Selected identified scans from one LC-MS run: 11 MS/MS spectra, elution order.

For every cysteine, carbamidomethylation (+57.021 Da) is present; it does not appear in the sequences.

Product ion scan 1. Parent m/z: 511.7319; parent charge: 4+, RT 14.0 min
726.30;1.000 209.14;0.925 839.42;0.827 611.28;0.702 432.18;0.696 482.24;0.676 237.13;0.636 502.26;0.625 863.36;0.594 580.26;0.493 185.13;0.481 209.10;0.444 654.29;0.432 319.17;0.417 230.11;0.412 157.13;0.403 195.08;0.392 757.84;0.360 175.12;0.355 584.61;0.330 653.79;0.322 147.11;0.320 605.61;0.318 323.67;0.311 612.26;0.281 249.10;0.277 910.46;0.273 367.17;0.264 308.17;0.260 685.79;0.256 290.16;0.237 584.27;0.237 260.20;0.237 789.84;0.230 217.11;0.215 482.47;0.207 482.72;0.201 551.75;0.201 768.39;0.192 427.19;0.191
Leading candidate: TQHVAHFGM(ox)GVHDEYSGR
How sure: very high
Calculated mass: 2042.9017 Da
Share of listed intensity explained: 50%
Species: Aliivibrio salmonicida
Explained peaks: 175.12 [y(1)], 319.17 [y(3)], 482.24 [y(4)], 611.28 [y(5)], 726.30 [y(6)], 863.36 [y(7)], 432.18 [y(7)(2+)], 612.26 [y(11)(2+)], 685.79 [y(12)(2+)], 789.84 [y(14)(2+)], 605.61 [y(16)(3+)], 230.11 [b(2)], 367.17 [b(3)], 580.26 [y(11)-CH4SO(2+)], 653.79 [y(12)-CH4SO(2+)], 757.84 [y(14)-CH4SO(2+)], 308.17 [int HVA], 654.29 [y(12)-CH4SO(2+) 13C]

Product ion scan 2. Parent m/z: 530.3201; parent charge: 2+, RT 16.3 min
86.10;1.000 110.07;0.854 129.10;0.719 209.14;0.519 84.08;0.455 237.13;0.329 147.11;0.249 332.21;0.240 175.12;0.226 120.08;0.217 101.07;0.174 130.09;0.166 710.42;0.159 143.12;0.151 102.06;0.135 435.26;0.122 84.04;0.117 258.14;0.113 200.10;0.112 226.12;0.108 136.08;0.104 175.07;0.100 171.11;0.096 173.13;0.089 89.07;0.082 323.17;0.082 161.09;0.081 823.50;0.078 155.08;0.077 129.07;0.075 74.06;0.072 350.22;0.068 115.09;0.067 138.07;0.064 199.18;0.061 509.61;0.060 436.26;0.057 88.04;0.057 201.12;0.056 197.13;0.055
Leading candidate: HVLPPQIQK
How sure: high
Calculated mass: 1058.6237 Da
Share of listed intensity explained: 71%
Species: Aliivibrio salmonicida
Explained peaks: 147.11 [y(1)], 710.42 [y(6)], 823.50 [y(7)], 237.13 [b(2)], 350.22 [b(3)], 129.10 [y(1)-H2O], 130.09 [y(1)-NH3], 258.14 [y(2)-NH3], 332.21 [b(3)-H2O], 209.14 [a(2)], 226.12 [int PQ], 323.17 [int PPQ], 84.04 [immonium Q-NH3], 84.08 [immonium K-NH3], 86.10 [immonium L/I], 101.07 [immonium Q], 110.07 [immonium H]

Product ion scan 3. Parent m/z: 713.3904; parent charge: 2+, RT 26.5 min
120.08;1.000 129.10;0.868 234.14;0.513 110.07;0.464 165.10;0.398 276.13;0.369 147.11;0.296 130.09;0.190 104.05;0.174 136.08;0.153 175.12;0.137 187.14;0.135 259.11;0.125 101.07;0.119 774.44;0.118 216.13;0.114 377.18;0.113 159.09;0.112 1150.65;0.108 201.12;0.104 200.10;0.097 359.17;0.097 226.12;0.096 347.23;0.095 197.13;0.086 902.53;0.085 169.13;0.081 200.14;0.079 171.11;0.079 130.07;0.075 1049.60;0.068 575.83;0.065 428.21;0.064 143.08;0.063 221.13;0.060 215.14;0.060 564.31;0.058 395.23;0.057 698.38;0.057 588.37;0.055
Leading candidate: FQTFKADQLISK
How sure: very high
Calculated mass: 1424.7664 Da
Share of listed intensity explained: 66%
Species: Aliivibrio salmonicida
Explained peaks: 147.11 [y(1)], 234.14 [y(2)], 347.23 [y(3)], 588.37 [y(5)], 774.44 [y(7)], 902.53 [y(8)], 1049.60 [y(9)], 1150.65 [y(10)], 575.83 [y(10)(2+)], 276.13 [b(2)], 377.18 [b(3)], 129.10 [y(1)-H2O], 130.09 [y(1)-NH3], 216.13 [y(2)-H2O], 259.11 [b(2)-NH3], 359.17 [b(3)-H2O], 200.14 [int KA], 201.12 [int IS], 428.21 [int ADQL], 101.07 [immonium Q], 120.08 [immonium F]

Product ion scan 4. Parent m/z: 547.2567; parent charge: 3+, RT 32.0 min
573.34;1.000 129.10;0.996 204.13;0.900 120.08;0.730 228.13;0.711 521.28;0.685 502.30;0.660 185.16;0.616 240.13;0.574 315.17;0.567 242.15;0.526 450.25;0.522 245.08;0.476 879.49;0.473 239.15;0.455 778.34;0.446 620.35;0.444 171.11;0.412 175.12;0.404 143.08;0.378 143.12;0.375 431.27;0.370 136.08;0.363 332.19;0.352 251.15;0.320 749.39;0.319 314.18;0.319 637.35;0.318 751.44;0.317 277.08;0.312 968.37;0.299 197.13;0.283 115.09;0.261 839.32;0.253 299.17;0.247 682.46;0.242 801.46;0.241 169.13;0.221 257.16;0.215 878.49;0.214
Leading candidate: AAEM(ox)SFADEVAAVQKG
How sure: high
Calculated mass: 1638.7559 Da
Share of listed intensity explained: 36%
Species: Aliivibrio salmonicida
Explained peaks: 204.13 [y(2)], 332.19 [y(3)], 502.30 [y(5)], 573.34 [y(6)], 143.08 [b(2)], 839.32 [b(8)], 968.37 [b(9)], 314.18 [y(3)-H2O], 315.17 [y(3)-NH3], 115.09 [a(2)], 242.15 [int VAA], 299.17 [int AVQ], 120.08 [immonium F]

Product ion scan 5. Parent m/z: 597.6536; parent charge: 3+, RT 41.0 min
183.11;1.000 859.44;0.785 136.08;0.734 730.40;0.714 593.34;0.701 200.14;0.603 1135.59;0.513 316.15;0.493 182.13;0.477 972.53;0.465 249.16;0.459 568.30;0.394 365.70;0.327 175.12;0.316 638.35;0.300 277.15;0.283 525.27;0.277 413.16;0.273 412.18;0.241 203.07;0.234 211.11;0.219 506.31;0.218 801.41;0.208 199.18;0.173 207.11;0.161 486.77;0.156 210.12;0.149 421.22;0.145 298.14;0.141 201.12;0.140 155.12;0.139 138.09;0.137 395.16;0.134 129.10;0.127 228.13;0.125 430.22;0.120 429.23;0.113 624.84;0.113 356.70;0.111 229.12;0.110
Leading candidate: QVSDLIYIEHSAFIR
How sure: very high
Calculated mass: 1789.9363 Da
Share of listed intensity explained: 81%
Species: Aliivibrio salmonicida
Explained peaks: 175.12 [y(1)], 506.31 [y(4)], 593.34 [y(5)], 730.40 [y(6)], 365.70 [y(6)(2+)], 859.44 [y(7)], 430.22 [y(7)(2+)], 972.53 [y(8)], 486.77 [y(8)(2+)], 1135.59 [y(9)], 568.30 [y(9)(2+)], 624.84 [y(10)(2+)], 228.13 [b(2)], 356.70 [y(6)-H2O(2+)], 421.22 [y(7)-H2O(2+)], 210.12 [b(2)-H2O], 211.11 [b(2)-NH3], 298.14 [b(3)-NH3], 412.18 [b(4)-H2O], 413.16 [b(4)-NH3], 525.27 [b(5)-H2O], 638.35 [b(6)-H2O], 801.41 [b(7)-H2O], 200.14 [a(2)], 201.12 [int DL-CO], 203.07 [int SD], 229.12 [int DL], 249.16 [int IY-CO], 277.15 [int IY], 316.15 [int SDL], 429.23 [int SDLI], 136.08 [immonium Y]

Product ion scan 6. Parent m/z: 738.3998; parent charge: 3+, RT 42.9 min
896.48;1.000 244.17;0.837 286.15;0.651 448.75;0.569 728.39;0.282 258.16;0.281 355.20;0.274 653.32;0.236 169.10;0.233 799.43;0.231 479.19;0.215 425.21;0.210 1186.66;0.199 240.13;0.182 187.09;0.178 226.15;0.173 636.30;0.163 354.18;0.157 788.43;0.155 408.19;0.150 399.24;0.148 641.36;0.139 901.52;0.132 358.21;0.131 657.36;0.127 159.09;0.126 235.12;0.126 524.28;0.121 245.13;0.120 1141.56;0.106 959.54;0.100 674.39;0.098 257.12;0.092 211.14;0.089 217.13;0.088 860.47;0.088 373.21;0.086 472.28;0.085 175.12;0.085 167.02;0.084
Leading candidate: VWIFKGEVLGGMPAANAVEPK
How sure: very high
Calculated mass: 2212.1714 Da
Share of listed intensity explained: 74%
Species: Aliivibrio salmonicida
Explained peaks: 244.17 [y(2)], 373.21 [y(3)], 472.28 [y(4)], 657.36 [y(6)], 728.39 [y(7)], 799.43 [y(8)], 896.48 [y(9)], 448.75 [y(9)(2+)], 1141.56 [y(12)], 286.15 [b(2)], 399.24 [b(3)], 860.47 [b(7)], 959.54 [b(8)], 1186.66 [b(11)], 226.15 [y(2)-H2O], 355.20 [y(3)-H2O], 258.16 [a(2)], 169.10 [int PA], 240.13 [int PAA], 257.12 [int AAN], 354.18 [int PAAN], 425.21 [int PAANA], 524.28 [int PAANAV], 159.09 [immonium W]

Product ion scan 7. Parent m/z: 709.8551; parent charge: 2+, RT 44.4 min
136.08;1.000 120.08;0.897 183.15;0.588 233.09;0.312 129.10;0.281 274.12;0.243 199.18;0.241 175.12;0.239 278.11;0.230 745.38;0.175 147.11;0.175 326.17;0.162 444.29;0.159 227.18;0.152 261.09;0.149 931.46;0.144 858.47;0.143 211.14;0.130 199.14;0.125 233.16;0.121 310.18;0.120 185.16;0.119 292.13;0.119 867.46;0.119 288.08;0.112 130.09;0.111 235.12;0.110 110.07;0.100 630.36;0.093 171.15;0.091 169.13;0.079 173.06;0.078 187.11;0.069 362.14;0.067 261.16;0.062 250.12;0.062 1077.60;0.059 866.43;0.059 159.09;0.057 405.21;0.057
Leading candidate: YNPIDVM(ox)FLYK
How sure: high
Calculated mass: 1417.6952 Da
Share of listed intensity explained: 48%
Species: Aliivibrio salmonicida
Explained peaks: 147.11 [y(1)], 310.18 [y(2)], 931.46 [y(7)], 278.11 [b(2)], 129.10 [y(1)-H2O], 130.09 [y(1)-NH3], 867.46 [y(7)-CH4SO], 1077.60 [y(9)-CH4SO], 261.09 [b(2)-NH3], 250.12 [a(2)], 326.17 [int PID], 362.14 [int DVM(ox)], 120.08 [immonium F], 136.08 [immonium Y]

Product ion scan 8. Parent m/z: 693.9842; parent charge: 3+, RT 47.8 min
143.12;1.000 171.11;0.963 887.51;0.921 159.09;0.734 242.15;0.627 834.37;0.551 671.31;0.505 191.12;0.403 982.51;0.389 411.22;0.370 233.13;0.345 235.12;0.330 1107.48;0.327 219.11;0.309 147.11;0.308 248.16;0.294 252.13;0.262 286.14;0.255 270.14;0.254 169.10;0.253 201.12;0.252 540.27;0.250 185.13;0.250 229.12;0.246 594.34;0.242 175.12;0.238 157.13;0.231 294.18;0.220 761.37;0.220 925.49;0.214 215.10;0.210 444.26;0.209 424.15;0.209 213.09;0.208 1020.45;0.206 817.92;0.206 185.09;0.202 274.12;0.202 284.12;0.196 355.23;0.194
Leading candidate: AVDPATASPYSWYMEYTK
How sure: very high
Calculated mass: 2078.9295 Da
Share of listed intensity explained: 56%
Species: Aliivibrio salmonicida
Explained peaks: 147.11 [y(1)], 248.16 [y(2)], 411.22 [y(3)], 540.27 [y(4)], 671.31 [y(5)], 834.37 [y(6)], 1020.45 [y(7)], 1107.48 [y(8)], 171.11 [b(2)], 286.14 [b(3)], 143.12 [a(2)], 169.10 [int PA], 185.09 [int SP], 213.09 [int DP], 215.10 [int VD], 252.13 [int PAT-H2O], 270.14 [int PAT], 274.12 [int SW], 284.12 [int DPA], 424.15 [int YME], 159.09 [immonium W]
Looks chimeric with: VAALVEAGVDVLLIDSSHGHSEGVLQR (4+), giving 175.12 [y(1)], 242.15 [b(3)], 355.23 [b(4)], 925.49 [y(8)], 982.51 [y(9)]

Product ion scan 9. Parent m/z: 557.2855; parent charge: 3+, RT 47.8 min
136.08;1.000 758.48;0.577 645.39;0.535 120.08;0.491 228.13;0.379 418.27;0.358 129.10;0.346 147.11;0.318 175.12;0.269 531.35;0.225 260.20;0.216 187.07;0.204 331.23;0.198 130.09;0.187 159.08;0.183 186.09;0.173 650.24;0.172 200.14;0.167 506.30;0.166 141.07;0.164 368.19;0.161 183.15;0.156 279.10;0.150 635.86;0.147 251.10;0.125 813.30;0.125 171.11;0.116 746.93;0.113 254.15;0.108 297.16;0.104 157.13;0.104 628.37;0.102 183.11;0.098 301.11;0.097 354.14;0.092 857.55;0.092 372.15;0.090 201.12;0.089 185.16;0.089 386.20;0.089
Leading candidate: ADGQYDYVLNLSALK
How sure: very high
Calculated mass: 1668.8359 Da
Share of listed intensity explained: 73%
Species: Aliivibrio salmonicida
Explained peaks: 147.11 [y(1)], 260.20 [y(2)], 331.23 [y(3)], 418.27 [y(4)], 531.35 [y(5)], 645.39 [y(6)], 758.48 [y(7)], 857.55 [y(8)], 187.07 [b(2)], 372.15 [b(4)], 650.24 [b(6)], 813.30 [b(7)], 129.10 [y(1)-H2O], 130.09 [y(1)-NH3], 201.12 [y(4)-NH3(2+)], 628.37 [y(6)-NH3], 354.14 [b(4)-H2O], 159.08 [a(2)], 186.09 [int GQ], 200.14 [int LN-CO], 228.13 [int LN], 251.10 [int YD-CO], 279.10 [int YD], 301.11 [int DGQ], 386.20 [int NLSA], 136.08 [immonium Y]

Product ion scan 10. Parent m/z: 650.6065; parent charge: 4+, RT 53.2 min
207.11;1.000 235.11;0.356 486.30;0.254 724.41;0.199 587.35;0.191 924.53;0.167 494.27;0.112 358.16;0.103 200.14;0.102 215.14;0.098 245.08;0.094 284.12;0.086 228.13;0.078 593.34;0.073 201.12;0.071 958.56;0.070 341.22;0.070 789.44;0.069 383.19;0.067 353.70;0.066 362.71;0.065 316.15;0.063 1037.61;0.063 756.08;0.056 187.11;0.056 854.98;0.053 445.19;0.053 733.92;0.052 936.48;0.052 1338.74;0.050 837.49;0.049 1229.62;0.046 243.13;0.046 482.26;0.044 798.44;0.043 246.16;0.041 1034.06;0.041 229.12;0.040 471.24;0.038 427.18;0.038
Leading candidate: SFVSLDELLEKSDVISLHTPITR
How sure: very high
Calculated mass: 2598.3905 Da
Share of listed intensity explained: 79%
Species: Aliivibrio salmonicida
Explained peaks: 486.30 [y(4)], 587.35 [y(5)], 724.41 [y(6)], 362.71 [y(6)(2+)], 837.49 [y(7)], 924.53 [y(8)], 1037.61 [y(9)], 1338.74 [y(12)], 733.92 [y(13)(2+)], 798.44 [y(14)(2+)], 854.98 [y(15)(2+)], 756.08 [y(20)(3+)], 235.11 [b(2)], 353.70 [y(6)-H2O(2+)], 789.44 [y(14)-H2O(2+)], 207.11 [a(2)], 187.11 [int VS], 201.12 [int SL], 215.14 [int IT], 229.12 [int LD], 243.13 [int EL], 245.08 [int DE], 316.15 [int SLD], 358.16 [int LDE], 445.19 [int SLDE], 471.24 [int LDEL]

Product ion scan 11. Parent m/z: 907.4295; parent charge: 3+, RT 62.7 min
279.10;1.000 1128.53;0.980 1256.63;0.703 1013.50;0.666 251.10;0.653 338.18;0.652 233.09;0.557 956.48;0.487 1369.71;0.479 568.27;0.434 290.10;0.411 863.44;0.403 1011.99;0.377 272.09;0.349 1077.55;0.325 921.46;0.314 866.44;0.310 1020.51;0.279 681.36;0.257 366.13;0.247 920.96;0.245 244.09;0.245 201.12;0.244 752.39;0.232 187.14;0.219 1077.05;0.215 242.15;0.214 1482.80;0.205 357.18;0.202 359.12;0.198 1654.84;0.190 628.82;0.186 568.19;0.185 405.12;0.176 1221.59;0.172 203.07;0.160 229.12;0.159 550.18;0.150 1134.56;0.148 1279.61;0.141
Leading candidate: YDSSDLQADAGDILKDFNAITEYR
How sure: very high
Calculated mass: 2719.2613 Da
Share of listed intensity explained: 93%
Species: Aliivibrio salmonicida
Explained peaks: 338.18 [y(2)], 568.27 [y(4)], 681.36 [y(5)], 752.39 [y(6)], 866.44 [y(7)], 1013.50 [y(8)], 1128.53 [y(9)], 1256.63 [y(10)], 628.82 [y(10)(2+)], 1369.71 [y(11)], 1482.80 [y(12)], 1654.84 [y(14)], 863.44 [y(15)(2+)], 920.96 [y(16)(2+)], 956.48 [y(17)(2+)], 1020.51 [y(18)(2+)], 1077.05 [y(19)(2+)], 1134.56 [y(20)(2+)], 1221.59 [y(22)(2+)], 279.10 [b(2)], 366.13 [b(3)], 568.19 [b(5)], 1011.99 [y(18)-NH3(2+)], 550.18 [b(5)-H2O], 251.10 [a(2)], 201.12 [int DL-CO], 203.07 [int DS], 229.12 [int DL], 242.15 [int LQ], 244.09 [int DAG], 272.09 [int DSS-H2O], 290.10 [int DSS], 357.18 [int DLQ], 359.12 [int DAGD], 405.12 [int DSSD], 921.46 [y(16)(2+) 13C], 1077.55 [y(19)(2+) 13C]

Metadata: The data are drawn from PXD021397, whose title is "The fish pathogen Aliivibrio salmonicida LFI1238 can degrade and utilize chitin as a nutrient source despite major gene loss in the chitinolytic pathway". Species of origin: Aliivibrio salmonicida LFI1238. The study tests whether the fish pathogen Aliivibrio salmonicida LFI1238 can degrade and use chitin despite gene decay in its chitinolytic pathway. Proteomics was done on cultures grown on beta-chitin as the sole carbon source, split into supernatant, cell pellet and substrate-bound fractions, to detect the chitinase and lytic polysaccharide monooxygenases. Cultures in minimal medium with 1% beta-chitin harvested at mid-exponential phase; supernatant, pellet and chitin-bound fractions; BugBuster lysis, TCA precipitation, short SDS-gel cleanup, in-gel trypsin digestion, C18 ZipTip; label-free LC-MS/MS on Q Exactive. Conditions of this sample: strain: LFI1238; medium: minimal medium with 1% beta-chitin as sole carbon source; time: mid-exponential phase. The digest was prepared with trypsin. Fragment spectra were generated by HCD and measured on Q Exactive.